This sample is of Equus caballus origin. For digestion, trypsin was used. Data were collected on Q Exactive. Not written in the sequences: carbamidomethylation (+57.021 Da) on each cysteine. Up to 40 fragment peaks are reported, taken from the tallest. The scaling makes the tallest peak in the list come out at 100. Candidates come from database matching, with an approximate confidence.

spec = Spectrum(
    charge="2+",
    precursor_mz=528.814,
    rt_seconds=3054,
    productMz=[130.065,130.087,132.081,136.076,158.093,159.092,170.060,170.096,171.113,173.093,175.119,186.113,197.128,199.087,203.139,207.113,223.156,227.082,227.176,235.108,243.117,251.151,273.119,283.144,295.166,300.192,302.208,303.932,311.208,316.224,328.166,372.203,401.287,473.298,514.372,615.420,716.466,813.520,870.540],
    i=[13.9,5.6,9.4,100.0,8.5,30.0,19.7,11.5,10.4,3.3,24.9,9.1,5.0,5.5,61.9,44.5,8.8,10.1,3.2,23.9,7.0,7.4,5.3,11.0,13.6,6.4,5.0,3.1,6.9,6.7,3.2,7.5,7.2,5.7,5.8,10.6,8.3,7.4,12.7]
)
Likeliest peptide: WGPTTLLLR [99%]
Molecular formula: C50H81N13O12
Theoretical neutral mass: 1055.6128 Da
Backbone bonds with an ion: 7 of 8
Protein's organism: Equus caballus
Residues the ladder does not order: none
Annotated peaks: 175.119 y1, 401.287 y3, 514.372 y4, 615.420 y5, 716.466 y6, 813.520 y7, 870.540 y8, 158.093 y1-NH3, 159.092 immonium W